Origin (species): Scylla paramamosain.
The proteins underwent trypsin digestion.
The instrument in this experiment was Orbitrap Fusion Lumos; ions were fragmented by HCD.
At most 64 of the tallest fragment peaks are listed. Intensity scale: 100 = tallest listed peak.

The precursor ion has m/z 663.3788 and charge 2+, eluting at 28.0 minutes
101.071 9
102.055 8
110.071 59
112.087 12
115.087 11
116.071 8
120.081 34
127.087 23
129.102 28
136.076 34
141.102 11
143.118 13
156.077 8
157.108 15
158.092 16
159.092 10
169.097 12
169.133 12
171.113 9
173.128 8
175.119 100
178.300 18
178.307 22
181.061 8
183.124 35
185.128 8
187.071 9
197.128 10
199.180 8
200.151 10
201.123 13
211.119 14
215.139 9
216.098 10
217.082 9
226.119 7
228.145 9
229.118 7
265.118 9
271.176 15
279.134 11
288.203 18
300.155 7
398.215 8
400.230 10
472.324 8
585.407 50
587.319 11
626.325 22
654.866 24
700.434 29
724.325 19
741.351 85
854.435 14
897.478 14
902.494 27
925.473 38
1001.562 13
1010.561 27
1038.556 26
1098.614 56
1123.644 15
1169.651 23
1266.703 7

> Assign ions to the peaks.
112.087 (immonium R-NH3), 141.102 (internal AP-CO), 157.108 (y1-H2O), 158.092 (y1-NH3), 169.097 (internal AP), 169.133 (internal PV-CO), 175.119 (y1), 185.128 (internal IA), 197.128 (internal PV), 200.151 (a2), 201.123 (internal DI-CO), 211.119 (b2-NH3), 228.145 (b2), 229.118 (internal DI), 271.176 (y2-NH3), 288.203 (y2), 300.155 (internal DIA), 472.324 (y4), 585.407 (y5), 626.325 (b6), 654.866 (p-NH3^2), 700.434 (y6), 724.325 (b7-NH3), 741.351 (b7), 854.435 (b8), 897.478 (a9), 902.494 (y8), 925.473 (b9), 1001.562 (y9), 1010.561 (a10), 1038.556 (b10), 1098.614 (y10), 1169.651 (y11)

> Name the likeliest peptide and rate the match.
1. RAPVSDDIALIR | 0.99

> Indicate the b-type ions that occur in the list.
b2, b6, b7, b8, b9 and b10.

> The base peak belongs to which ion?
mz=175.119; ion=y1; description=the last residue (R), charge 1+

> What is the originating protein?
Peptidase S1 domain-containing protein (O3P69_010793, A0AAW0TF66), residues 704 to 715 (shared; other genes: 1).

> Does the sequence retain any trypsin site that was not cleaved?
1 left uncut: after R1.